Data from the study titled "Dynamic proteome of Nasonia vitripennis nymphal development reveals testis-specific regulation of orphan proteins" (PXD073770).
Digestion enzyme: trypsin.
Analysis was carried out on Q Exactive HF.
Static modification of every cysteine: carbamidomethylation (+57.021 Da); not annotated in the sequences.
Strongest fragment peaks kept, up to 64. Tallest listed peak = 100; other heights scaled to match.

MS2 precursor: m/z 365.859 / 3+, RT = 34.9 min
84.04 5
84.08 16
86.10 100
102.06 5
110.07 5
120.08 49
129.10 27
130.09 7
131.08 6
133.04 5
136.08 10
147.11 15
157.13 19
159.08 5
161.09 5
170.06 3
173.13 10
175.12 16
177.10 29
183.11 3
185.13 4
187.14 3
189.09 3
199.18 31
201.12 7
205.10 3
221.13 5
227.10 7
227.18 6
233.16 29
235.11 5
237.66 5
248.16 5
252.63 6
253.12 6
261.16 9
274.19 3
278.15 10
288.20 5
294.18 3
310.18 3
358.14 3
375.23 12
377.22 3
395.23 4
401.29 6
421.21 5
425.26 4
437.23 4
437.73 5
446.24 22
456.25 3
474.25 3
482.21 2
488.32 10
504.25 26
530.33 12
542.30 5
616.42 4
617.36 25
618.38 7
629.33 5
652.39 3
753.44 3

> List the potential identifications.
GFCDKLTVR (confidence 0.99)

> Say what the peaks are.
Imm-L/I 86.10 | Imm-F 120.08 | a2 177.10 | y7(2+) 446.24 | y1 175.12 | Imm-K-17 84.08 | y3 375.23 | y4 488.32 | Imm-C(cam) 133.04 | y7-17(2+) 437.73 | y5 616.42 | y7-18(2+) 437.23 | b2 205.10 | y2 274.19

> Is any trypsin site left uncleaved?
1 altogether: after K5.

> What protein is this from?
NAD(+) kinase (100119584, A0A7M7LUD0), residues 362 to 370.

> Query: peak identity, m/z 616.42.
m/z 616.42 is assigned as y5, that is, the last 5 residues (KLTVR), charge 1+.